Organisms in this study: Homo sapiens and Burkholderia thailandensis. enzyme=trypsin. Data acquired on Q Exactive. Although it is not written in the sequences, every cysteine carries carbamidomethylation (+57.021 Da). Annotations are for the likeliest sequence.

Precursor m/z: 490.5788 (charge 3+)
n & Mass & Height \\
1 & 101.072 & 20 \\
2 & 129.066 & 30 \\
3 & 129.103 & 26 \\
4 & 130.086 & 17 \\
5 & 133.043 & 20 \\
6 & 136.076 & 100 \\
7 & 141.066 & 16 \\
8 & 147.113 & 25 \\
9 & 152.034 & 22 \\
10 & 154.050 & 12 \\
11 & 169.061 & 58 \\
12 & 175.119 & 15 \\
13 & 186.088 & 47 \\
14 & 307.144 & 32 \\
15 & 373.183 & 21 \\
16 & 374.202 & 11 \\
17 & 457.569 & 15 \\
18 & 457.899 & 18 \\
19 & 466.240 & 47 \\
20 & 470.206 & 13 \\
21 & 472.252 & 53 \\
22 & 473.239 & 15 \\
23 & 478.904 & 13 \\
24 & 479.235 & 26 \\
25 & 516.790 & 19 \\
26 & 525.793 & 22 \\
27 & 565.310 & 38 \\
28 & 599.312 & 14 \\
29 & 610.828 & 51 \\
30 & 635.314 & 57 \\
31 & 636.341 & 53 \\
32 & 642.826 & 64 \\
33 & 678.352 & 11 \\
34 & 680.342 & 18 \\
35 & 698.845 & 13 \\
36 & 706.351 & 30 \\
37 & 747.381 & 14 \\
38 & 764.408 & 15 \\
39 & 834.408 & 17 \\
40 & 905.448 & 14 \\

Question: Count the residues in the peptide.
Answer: It contains 12 residues.

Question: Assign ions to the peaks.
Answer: y1 +K at 147.113, y2 +C at 307.144, y3 +Y at 470.206, y5 +PL at 680.342, y8++ +TLR at 525.793, y9++ +M[+15.9949] at 599.312, y10++ +S at 642.826, b2 +GQ at 186.088, y1-H2O at 129.103, y1-NH3 at 130.086, y8-H2O++ at 516.790, y10-CH4SO++ at 610.828, b2-NH3 at 169.061, Imm-Q at 101.072, Imm-C(cam) at 133.043, Imm-Y at 136.076

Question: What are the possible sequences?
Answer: GQSM[+15.9949]TLRPLYCK
How sure: 0.99

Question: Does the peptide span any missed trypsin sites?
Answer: The peptide contains none.

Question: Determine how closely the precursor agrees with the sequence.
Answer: The m/z calculates to 490.5795, so the error is -1.4 ppm.

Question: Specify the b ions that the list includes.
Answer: b2.

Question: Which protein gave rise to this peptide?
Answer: Surface antigen domain-containing protein (C7S16_0296, A0AAW9CUY1, Burkholderia thailandensis), residues 106 to 117.